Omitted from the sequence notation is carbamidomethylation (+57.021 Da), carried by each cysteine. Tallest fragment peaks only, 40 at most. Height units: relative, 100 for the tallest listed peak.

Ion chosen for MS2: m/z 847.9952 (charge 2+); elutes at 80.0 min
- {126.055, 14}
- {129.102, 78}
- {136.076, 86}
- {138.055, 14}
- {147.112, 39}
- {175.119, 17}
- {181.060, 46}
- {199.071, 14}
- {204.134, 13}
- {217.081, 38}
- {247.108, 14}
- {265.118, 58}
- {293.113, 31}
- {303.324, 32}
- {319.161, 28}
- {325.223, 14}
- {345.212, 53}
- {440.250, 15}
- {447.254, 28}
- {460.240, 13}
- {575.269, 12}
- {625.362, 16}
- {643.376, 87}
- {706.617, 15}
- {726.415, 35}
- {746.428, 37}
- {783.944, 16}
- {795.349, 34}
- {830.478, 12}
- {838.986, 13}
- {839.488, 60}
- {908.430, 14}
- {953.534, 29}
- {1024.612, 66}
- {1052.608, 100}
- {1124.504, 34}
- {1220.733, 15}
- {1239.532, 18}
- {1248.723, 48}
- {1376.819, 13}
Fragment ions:
  129.102 y1-H2O
  147.112 y1
  204.134 y2
  319.161 y3
  325.223 int. PVK
  440.250 int. PVKD
  447.254 y4
  625.362 y6-H2O
  643.376 y6
  726.415 b6
  746.428 b13^2+
  838.986 precursor-H2O^2+
  839.488 b7
  953.534 b8
  1024.612 a9
  1052.608 b9
  1220.733 a11
  1248.723 b11
  1376.819 b12
Best candidate: VLIREDLNVPVKDGK
Reliability: 0.99
Modifications: none
Matched intensity: 56%
Bonds covered: 8 of 14
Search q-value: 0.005
Precursor neutral mass: 1693.976 Da
Stretches of unproven order: V1-D6, P10-V11

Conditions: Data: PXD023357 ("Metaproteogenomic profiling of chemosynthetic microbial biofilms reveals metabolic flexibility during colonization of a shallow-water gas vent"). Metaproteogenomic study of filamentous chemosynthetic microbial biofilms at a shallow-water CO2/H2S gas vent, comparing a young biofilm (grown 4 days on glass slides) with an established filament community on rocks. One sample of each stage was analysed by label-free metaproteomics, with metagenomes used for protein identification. Sample details: organism: microbial mat metagenome (Epsilon- and Gammaproteobacteria); material: filamentous microbial biofilm; setting: shallow-water marine gas vent, about 3 m depth; extract: total protein, Laemmli buffer and urea, in-gel trypsin digest; method: label-free nanoLC-MS/MS, C18, Q Exactive HF, data-dependent acquisition. The digest was prepared with trypsin.